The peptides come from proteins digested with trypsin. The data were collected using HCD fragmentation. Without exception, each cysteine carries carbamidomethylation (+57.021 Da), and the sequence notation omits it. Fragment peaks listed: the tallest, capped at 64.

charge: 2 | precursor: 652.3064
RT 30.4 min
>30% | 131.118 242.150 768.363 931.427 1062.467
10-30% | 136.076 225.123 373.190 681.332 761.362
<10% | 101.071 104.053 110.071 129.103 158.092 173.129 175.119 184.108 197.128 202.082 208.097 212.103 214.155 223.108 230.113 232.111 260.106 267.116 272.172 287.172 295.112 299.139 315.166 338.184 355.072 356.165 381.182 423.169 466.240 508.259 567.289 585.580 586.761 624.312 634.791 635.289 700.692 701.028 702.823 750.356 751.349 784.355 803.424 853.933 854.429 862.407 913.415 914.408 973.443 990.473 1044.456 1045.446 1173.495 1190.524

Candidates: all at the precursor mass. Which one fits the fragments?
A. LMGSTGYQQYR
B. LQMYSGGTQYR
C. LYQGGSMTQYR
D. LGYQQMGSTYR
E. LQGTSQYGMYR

B = LQMYSGGTQYR. Count of matched b and y ions: 4 for A, 12 for B, 5 for C, 3 for D and 5 for E.

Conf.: confident, 99%
Peak identities: 101.07 -> imm(Q) | 104.05 -> imm(M) | 136.08 -> imm(Y) | 158.09 -> y1-NH3 | 175.12 -> y1 | 202.08 -> internal SGG | 212.10 -> internal TQ-H2O | 214.16 -> a2 | 225.12 -> b2-NH3 | 230.11 -> internal TQ | 232.11 -> internal QM-CO | 242.15 -> b2 | 260.11 -> internal QM | 267.12 -> internal MY-CO | 295.11 -> internal MY | 338.18 -> y2 | 356.17 -> b3-NH3 | 373.19 -> b3 | 423.17 -> internal QMY | 466.24 -> y3 | 567.29 -> y4 | 586.76 -> y10-H2O++ | 624.31 -> y5 | 681.33 -> y6 | 750.36 -> y7-H2O | 768.36 -> y7 | 913.42 -> y8-H2O | 914.41 -> y8-NH3 | 931.43 -> y8 | 1044.46 -> y9-H2O | 1045.45 -> y9-NH3 | 1062.47 -> y9 | 1173.50 -> y10-NH3 | 1190.52 -> y10